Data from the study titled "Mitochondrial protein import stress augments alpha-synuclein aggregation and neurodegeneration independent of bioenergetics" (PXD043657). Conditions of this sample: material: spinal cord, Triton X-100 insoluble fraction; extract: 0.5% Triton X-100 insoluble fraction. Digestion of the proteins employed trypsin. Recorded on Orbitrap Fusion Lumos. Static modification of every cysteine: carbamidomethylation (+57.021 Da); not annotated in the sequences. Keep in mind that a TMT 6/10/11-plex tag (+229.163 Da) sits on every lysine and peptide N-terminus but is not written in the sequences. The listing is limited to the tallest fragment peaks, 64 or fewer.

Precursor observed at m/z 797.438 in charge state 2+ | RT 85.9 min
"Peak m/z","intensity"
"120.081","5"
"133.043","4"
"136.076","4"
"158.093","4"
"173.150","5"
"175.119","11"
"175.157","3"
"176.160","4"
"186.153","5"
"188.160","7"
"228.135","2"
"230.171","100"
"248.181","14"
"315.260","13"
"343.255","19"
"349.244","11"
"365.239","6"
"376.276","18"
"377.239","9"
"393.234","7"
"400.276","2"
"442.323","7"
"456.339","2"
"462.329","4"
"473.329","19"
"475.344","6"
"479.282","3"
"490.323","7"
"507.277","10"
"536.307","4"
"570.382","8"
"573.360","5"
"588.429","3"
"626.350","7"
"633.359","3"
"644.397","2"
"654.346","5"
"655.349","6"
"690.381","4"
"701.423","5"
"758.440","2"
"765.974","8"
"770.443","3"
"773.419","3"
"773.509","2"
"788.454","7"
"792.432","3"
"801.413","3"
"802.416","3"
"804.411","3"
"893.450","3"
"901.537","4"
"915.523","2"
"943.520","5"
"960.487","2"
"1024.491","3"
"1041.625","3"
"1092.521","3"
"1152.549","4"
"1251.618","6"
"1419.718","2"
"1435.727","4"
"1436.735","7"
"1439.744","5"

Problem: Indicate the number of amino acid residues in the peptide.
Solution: A total of 12 residues.

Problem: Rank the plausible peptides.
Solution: LVQMSICSSLAR
ID confidence: 99%

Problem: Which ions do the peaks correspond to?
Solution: y1 175.119, y8 893.450, y9 1024.491, y10 1152.549, y11 1251.618, b1 343.255, b2 442.323, b3 570.382, b4 701.423, b5 788.454, b6 901.537, y1-NH3 158.093, b5-H2O 770.443, a1 315.260, C(cam) immonium 133.043, tag ion 230.171

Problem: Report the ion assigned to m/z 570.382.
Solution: It is b3 at m/z 570.382: the first 3 residues (LVQ), charge 1+.